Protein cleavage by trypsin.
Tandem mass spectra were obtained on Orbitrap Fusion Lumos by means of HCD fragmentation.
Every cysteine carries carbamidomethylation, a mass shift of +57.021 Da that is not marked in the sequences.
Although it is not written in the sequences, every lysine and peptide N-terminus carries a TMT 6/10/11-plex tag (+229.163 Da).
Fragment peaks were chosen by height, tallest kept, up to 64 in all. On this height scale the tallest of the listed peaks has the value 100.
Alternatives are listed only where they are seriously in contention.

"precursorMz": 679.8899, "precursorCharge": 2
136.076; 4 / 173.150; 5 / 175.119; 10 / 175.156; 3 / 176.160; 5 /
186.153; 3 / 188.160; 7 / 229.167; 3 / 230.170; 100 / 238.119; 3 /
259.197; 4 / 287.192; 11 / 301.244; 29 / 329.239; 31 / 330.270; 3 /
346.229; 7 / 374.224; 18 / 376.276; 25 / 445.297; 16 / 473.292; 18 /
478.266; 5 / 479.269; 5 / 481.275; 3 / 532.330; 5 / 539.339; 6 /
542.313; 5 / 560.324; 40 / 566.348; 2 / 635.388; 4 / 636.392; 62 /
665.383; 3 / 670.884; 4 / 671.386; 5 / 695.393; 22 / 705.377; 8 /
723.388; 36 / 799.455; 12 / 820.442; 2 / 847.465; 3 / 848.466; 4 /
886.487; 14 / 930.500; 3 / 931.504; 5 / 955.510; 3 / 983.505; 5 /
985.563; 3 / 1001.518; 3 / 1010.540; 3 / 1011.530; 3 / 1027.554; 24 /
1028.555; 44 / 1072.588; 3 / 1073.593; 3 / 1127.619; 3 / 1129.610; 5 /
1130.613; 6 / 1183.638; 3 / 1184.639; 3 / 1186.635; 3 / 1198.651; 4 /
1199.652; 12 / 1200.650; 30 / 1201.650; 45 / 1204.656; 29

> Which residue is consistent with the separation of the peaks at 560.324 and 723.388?
A difference of 163.064 is observed; it matches tyrosine (Y), residue mass 163.063.

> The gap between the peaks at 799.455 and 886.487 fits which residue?
The interval measures 87.032 and matches serine (S), residue mass 87.032.

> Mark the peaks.
| m/z | ion |
|---|---|
| 136.076 | immonium Y |
| 230.170 | tag ion |
| 259.197 | a1+ |
| 287.192 | b1+ |
| 346.229 | a2+ |
| 374.224 | b2+ |
| 376.276 | y1+ |
| 445.297 | a3+ |
| 473.292 | b3+ |
| 532.330 | a4+ |
| 539.339 | y2+ |
| 542.313 | b4-H2O+ |
| 560.324 | b4+ |
| 636.392 | y3+ |
| 670.884 | prec-H2O++ |
| 671.386 | prec-H2O++ isotope |
| 695.393 | a5+ |
| 705.377 | b5-H2O+ |
| 723.388 | b5+ |
| 799.455 | y4+ |
| 820.442 | b6+ |
| 886.487 | y5+ |
| 955.510 | a7+ |
| 983.505 | b7+ |
| 985.563 | y6+ |
| 1072.588 | y7+ |
| 1073.593 | y7+ isotope |

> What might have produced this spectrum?
GSVSYPYK
Certainty: firm
Alternatives: n/a

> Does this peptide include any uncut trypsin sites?
No missed cleavages.